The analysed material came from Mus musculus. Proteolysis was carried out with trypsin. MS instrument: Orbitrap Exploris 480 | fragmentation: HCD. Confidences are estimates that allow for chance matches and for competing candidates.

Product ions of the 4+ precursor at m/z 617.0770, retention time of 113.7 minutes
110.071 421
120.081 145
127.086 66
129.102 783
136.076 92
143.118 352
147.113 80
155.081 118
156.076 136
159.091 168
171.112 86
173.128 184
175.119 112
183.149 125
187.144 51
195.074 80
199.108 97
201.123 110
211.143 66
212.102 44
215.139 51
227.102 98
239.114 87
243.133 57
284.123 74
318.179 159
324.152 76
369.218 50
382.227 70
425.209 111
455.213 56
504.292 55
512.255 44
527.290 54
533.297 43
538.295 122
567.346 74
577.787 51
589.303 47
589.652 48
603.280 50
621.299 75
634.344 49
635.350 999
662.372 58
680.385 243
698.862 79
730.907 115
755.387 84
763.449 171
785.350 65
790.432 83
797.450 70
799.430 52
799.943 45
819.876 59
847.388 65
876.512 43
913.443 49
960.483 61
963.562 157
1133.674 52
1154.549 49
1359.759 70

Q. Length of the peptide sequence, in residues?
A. 21 residues long.

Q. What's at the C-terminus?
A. Arginine (R)

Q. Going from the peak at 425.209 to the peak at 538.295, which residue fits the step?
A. It works out to 113.086, which fits leucine or isoleucine (L/I) (residue mass 113.084).

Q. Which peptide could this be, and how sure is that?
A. NPEDLIWHTPEGISIKPLYSR (very high, 99%)

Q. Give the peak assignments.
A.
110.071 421 imm(H)
120.081 145 unassigned
127.086 66 unassigned
129.102 783 unassigned
136.076 92 imm(Y)
143.118 352 int. GI-CO
147.113 80 unassigned
155.081 118 unassigned
156.076 136 unassigned
159.091 168 imm(W)
171.112 86 int. GI
173.128 184 int. IS-CO
175.119 112 y1
183.149 125 int. PL-CO
187.144 51 unassigned
195.074 80 b2-NH3
199.108 97 int. TP
201.123 110 int. IS
211.143 66 int. PL
212.102 44 b2
215.139 51 unassigned
227.102 98 int. PE
239.114 87 int. HT
243.133 57 unassigned
284.123 74 int. PEG
318.179 159 y5^2
324.152 76 unassigned
369.218 50 unassigned
382.227 70 y6^2
425.209 111 y3
455.213 56 int. PEDL
504.292 55 unassigned
512.255 44 unassigned
527.290 54 unassigned
533.297 43 y14^3
538.295 122 y4
567.346 74 unassigned
577.787 51 unassigned
589.303 47 unassigned
589.652 48 unassigned
603.280 50 unassigned
621.299 75 unassigned
634.344 49 unassigned
635.350 999 y5
662.372 58 unassigned
680.385 243 y12^2
698.862 79 unassigned
730.907 115 y13^2
755.387 84 unassigned
763.449 171 y6
785.350 65 unassigned
790.432 83 y14-H2O^2
797.450 70 unassigned
799.430 52 y14^2
799.943 45 unassigned
819.876 59 unassigned
847.388 65 unassigned
876.512 43 unassigned
913.443 49 unassigned
960.483 61 unassigned
963.562 157 y8
1133.674 52 y10
1154.549 49 unassigned
1359.759 70 y12

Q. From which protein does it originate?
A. Methylmalonyl-CoA mutase, mitochondrial (Mmut, P16332), residues 53 to 73.

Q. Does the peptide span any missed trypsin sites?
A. No missed sites.